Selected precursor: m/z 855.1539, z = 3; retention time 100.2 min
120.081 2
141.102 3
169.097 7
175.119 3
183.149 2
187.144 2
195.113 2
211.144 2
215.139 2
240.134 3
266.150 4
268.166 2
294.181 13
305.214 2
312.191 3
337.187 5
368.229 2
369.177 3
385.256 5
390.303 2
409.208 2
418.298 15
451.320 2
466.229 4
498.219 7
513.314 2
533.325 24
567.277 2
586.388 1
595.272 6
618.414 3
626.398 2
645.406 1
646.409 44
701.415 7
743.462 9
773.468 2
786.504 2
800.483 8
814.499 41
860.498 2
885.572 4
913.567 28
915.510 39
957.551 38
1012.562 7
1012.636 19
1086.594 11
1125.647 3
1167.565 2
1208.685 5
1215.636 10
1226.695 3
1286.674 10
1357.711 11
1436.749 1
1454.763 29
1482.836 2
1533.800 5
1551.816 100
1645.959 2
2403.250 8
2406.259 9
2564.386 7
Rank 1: (+304.21)-LDIPAVVPPAAEEPSFLQPLR
Confidence in the match: 0.99
Modified residues: a TMTpro tag on the N-terminus | Formula: C113[13C]7H192N26[15N]2O33 | Intensity explained: 81% | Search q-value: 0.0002 | Protein: Inactive rhomboid protein 1 (Rhbdf1, Q499S9) | Position in protein: 22-42
Ion assignments: 120.081 is immonium F, 141.102 is int(PA-CO), 169.097 is int(PA), 175.119 is y1, 183.149 is int(IP-CO), 195.113 is int(PP), 211.144 is int(IP), 240.134 is int(PAA), 266.150 is int(PPA), 268.166 is int(PAV), 294.181 is int(VPP), 305.214 is whole tag, 337.187 is int(PPAA), 368.229 is y3-NH3, 369.177 is int(PAAE), 385.256 is y3, 390.303 is a1, 418.298 is b1, 466.229 is int(PPAAE), 498.219 is int(PAAEE), 513.314 is y4, 533.325 is b2, 595.272 is int(PPAAEE), 618.414 is a3, 626.398 is y5, 646.409 is b3, 743.462 is b4, 773.468 is y6, 786.504 is a5, 814.499 is b5, 860.498 is y7, 885.572 is a6, 913.567 is b6, 957.551 is y8, 1012.636 is b7, 1086.594 is y9, 1215.636 is y10, 1286.674 is y11, 1357.711 is y12, 1436.749 is y13-H2O, 1454.763 is y13, 1533.800 is y14-H2O, 1551.816 is y14

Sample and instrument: Sample: Rattus norvegicus. Recorded for this sample: material: hippocampus; time: aged (70 weeks old at start); tmt mix: ethanol gavage and water gavage rats; fraction: 17. Digestion was done with trypsin. Tandem mass spectra were obtained on Q Exactive HF.